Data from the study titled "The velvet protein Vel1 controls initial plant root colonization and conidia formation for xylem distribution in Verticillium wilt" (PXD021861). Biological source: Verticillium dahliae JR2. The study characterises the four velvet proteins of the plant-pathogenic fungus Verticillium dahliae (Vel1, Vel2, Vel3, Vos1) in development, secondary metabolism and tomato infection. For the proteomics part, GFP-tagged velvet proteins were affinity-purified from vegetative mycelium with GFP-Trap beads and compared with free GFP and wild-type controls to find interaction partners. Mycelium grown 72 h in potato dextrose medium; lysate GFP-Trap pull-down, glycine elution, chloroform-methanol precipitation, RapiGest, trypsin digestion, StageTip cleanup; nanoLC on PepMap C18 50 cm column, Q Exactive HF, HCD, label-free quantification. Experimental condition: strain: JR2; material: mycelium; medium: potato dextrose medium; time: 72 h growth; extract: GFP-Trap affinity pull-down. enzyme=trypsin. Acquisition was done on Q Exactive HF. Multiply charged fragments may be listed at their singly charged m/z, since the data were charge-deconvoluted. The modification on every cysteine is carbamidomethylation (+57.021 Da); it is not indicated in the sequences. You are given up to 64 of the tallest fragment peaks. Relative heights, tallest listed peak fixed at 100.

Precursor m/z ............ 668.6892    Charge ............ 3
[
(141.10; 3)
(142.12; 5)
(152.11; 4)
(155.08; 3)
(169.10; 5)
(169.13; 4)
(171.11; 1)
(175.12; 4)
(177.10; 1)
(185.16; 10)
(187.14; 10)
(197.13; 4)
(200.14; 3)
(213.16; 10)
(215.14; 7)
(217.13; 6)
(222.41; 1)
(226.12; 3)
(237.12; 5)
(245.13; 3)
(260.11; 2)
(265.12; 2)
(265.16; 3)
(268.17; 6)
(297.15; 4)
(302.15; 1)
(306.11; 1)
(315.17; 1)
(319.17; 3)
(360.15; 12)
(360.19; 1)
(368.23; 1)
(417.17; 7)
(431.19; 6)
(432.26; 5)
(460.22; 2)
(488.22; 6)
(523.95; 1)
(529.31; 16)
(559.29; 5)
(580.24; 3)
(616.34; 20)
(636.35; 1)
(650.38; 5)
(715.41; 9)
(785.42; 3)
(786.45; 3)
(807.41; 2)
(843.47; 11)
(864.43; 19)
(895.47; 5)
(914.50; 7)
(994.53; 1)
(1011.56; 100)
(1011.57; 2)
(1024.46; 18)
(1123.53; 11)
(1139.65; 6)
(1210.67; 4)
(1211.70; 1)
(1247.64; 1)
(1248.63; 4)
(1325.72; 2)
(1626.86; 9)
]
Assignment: LTYGPFDAKPAGAVSPASVR
Confidence: 0.99
Mods: none
Theoretical neutral mass: 2003.0476 Da
Bond coverage: 15 of 19
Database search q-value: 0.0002
Observed mass: 2003.046 Da
Order not fixed by the main ion series: L1-T2, P5-F6, A17-V19
Peak identities: [(141.10, "int(PA-CO)"), (155.08, "int(GP)"), (169.10, "int(PA)"), (171.11, "int(AV)"), (175.12, "y1"), (187.14, "a2"), (197.13, "b2-H2O"), (200.14, "int(AK)"), (215.14, "b2"), (217.13, "int(PF-CO)"), (226.12, "int(PAG)"), (237.12, "int(TY-CO)"), (245.13, "int(PF)"), (265.12, "int(TY)"), (265.16, "y5 2+"), (297.15, "int(PAGA)"), (315.17, "int(DAK)"), (360.15, "int(PFD)"), (360.19, "b3-H2O"), (417.17, "int(GPFD)"), (431.19, "int(PFDA)"), (432.26, "y4"), (529.31, "y5"), (559.29, "int(PFDAK)"), (616.34, "y6"), (715.41, "y7"), (785.42, "y16 2+"), (786.45, "y8"), (843.47, "y9"), (895.47, "y18 2+"), (914.50, "y10"), (994.53, "y11-NH3"), (1011.56, "y11"), (1139.65, "y12"), (1210.67, "y13"), (1325.72, "y14"), (1626.86, "y17")]